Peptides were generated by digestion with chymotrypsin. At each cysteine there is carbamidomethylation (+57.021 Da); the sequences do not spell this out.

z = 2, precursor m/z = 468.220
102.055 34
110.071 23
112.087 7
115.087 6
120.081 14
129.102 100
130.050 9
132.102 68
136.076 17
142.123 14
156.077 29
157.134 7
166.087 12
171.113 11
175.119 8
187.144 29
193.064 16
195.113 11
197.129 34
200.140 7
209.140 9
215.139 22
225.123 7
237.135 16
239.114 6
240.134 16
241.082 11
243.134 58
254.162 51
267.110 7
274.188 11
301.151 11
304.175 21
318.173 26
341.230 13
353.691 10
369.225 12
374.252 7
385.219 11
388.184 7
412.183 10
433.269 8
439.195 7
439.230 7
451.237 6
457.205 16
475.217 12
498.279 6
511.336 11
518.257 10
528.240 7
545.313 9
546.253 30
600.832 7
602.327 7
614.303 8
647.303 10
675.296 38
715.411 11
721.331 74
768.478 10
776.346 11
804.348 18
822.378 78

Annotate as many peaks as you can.
* 132.102 = y1 +L
* 301.151 = b3 +KGD
* 388.184 = b4 +S
* 475.217 = b5 +S
* 546.253 = b6 +A
* 675.296 = b7 +E
* 804.348 = b8 +E
* 243.134 = y2-H2O
* 457.205 = b5-H2O
* 528.240 = b6-H2O
* 518.257 = a6
* 647.303 = a7
* 776.346 = a8
* 102.055 = imm(E)

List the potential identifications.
{"KGDSSAEEL": "almost certain, 99%"}